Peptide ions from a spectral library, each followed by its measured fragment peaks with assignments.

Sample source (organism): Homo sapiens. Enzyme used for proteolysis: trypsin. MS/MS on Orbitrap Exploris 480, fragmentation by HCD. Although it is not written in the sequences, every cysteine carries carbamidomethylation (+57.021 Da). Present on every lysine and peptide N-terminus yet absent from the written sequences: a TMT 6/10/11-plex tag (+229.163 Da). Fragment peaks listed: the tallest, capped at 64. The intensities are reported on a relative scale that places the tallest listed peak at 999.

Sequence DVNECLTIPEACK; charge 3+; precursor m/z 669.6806
110.071	176	?
120.081	122	?
133.043	220	immonium C(cam)
136.076	96	?
173.150	40	?
175.119	61	?
197.128	72	?
199.107	126	int. PE-CO
227.102	153	int. PE
230.142	40	?
230.170	562	tag ion
248.182	88	?
298.140	75	int. PEA
331.220	87	?
335.673	43	?
343.688	43	?
344.177	132	?
345.198	97	b1
352.692	75	?
357.158	101	?
361.172	50	?
365.241	62	?
376.275	261	y1
378.690	88	?
393.233	281	?
417.221	160	y5++
430.286	56	?
444.264	145	b2
478.321	75	?
506.318	457	?
530.314	39	a3
531.268	61	?
536.308	258	y2
543.372	42	?
558.305	241	b3
592.335	41	?
607.344	397	y3
641.382	112	?
642.398	38	?
648.379	44	?
659.358	112	a4
687.353	473	b4
688.347	133	?
718.370	43	y4-H2O
736.382	161	y4
737.396	76	?
756.371	125	?
795.458	59	?
819.389	113	a5
830.348	48	b5-NH3
832.440	41	?
833.438	999	y5
847.377	441	b5
849.404	40	?
908.541	50	?
946.521	47	y6
960.467	127	b6
1017.486	70	?
1033.518	51	a7
1043.503	429	b7-H2O
1061.521	147	b7
1180.692	68	?
1181.669	71	?
1183.687	60	?
P(correct): 0.99

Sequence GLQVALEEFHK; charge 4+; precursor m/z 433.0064
110.071	337	immonium H
120.081	172	immonium F
143.118	32	int. VA-CO
156.077	36	?
157.133	280	int. AL-CO
166.061	22	?
171.113	50	int. VA
178.133	22	?
183.113	90	?
185.128	170	int. AL
186.645	29	?
215.139	133	int. LE-CO
230.141	24	?
230.170	383	tag ion
231.097	26	int. EE-CO
241.082	44	int. EE-H2O
243.134	202	int. LE
249.124	22	?
256.671	22	?
257.142	22	int. FH-CO
257.171	509	y2++
257.205	27	?
259.090	101	int. EE
259.197	39	a1
264.671	47	?
285.136	55	int. FH
287.191	427	b1
291.695	24	?
314.171	60	int. ALE
330.269	24	?
330.705	234	y3++
372.177	74	int. LEE
372.280	304	a2
376.276	827	y1
386.217	114	y4-H2O++
386.724	64	?
395.228	84	y4++
400.275	860	b2
402.277	28	?
417.302	646	?
441.733	25	?
450.742	160	y5-H2O++
459.748	162	y5++
497.205	27	?
500.340	229	a3
507.280	24	y6-H2O++
511.310	29	b3-NH3
513.334	731	y2
516.289	146	y6++
519.812	37	?
528.334	999	b3
542.814	27	?
543.213	25	?
551.812	133	y7++
582.383	72	?
599.401	50	?
600.415	32	?
610.377	61	b4-NH3
627.404	157	b4
660.403	245	y3
771.436	31	y4-H2O
789.445	141	y4
918.489	83	y5
1027.985	22	?
P(correct): 0.99